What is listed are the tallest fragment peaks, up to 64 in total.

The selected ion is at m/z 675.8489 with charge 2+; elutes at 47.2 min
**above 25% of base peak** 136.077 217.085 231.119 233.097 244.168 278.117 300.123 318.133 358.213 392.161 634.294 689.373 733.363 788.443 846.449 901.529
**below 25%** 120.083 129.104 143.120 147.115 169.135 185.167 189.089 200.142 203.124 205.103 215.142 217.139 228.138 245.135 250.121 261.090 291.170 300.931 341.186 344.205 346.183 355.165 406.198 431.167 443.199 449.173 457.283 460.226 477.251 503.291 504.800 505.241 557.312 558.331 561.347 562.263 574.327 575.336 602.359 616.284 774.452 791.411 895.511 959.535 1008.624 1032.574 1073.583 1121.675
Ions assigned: y1-H2O at 129.104; imm(Y) at 136.077; y1 at 147.115; a2 at 250.121; b2-NH3 at 261.090; b2 at 278.117; y3 at 291.170; b3 at 392.161; y4 at 406.198; int VPMD at 443.199; y6-H2O at 616.284; y6 at 634.294; y7 at 733.363; y8 at 846.449; y9 at 959.535; y10 at 1073.583
ID: YNNILVPMDGSK (99%)
Monoisotopic mass: 1349.6649 Da
Error: +13.5 ppm
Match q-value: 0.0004
Cleavage: one end was not made by the enzyme
Stretches of unproven order: Y1-N2, P7-M8, G10-S11
Looks chimeric with: TDTMIVMTVNPK (2+, m/z 675.34): b2 at 217.085; y2 at 244.168; b3 at 318.133; y3 at 358.213; b4 at 449.173; y4 at 457.283; y5 at 558.331; b5 at 562.263; y6 at 689.373; y7 at 788.443; y8 at 901.529; y9 at 1032.574

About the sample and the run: Experimental condition: material: bacterial cells; medium: meat simulation medium; time: exponential growth phase. Digested with trypsin. Recorded with HCD fragmentation (instrument: Q Exactive HF-X).